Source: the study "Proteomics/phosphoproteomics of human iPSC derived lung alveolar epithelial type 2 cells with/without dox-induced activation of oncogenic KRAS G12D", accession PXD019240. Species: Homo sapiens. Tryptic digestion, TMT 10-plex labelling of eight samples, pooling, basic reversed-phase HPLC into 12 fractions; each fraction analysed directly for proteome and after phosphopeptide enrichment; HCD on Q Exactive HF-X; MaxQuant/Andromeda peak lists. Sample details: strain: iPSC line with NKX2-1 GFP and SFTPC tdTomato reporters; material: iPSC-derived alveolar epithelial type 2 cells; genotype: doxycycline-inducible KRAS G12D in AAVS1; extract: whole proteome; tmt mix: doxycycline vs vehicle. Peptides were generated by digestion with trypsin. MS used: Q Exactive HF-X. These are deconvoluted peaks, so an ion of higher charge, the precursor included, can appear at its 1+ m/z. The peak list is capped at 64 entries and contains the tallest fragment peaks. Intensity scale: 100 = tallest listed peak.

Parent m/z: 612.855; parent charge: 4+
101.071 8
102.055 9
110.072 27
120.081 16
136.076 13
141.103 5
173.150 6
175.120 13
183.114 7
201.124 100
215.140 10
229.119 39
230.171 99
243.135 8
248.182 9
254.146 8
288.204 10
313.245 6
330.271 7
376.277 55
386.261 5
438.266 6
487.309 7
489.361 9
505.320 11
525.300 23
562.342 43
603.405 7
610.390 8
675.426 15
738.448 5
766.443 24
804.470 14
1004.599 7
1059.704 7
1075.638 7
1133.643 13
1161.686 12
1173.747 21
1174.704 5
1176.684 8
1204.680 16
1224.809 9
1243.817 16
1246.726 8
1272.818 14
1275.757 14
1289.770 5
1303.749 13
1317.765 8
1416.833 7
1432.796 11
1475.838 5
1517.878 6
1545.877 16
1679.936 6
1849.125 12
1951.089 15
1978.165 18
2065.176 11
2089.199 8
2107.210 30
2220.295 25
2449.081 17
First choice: DLLEEC[Carbamidomethyl]K[TMT6plex]K[TMT6plex]AVELGEK[TMT6plex] - very high, 99%
Molecular formula: C99[13C]12H189N22[15N]3O33S | Explained intensity: 51% | Bonds covered: 10 of 14 | From protein: Ubiquitin carboxyl-terminal hydrolase 7 (USP7, Q93009) | Species: Homo sapiens | Precursor neutral mass: 2447.391 Da | Order taken from the database: D1-L2, C6-A9
Interpreted peaks: 102.055 Imm-E | 201.124 a2 | 229.119 b2 | 230.171 cleaved tag | 376.277 y1 | 487.309 y2-18 | 505.320 y2 | 562.342 y3 | 675.426 y4 | 804.470 y5 | 1004.599 int. EC[Carbamidomethyl]K[TMT6plex]K[TMT6plex] | 1517.878 a9 | 1545.877 b9 | 1849.125 y10 | 1978.165 y11 | 2089.199 y12-18 | 2107.210 y12 | 2220.295 y13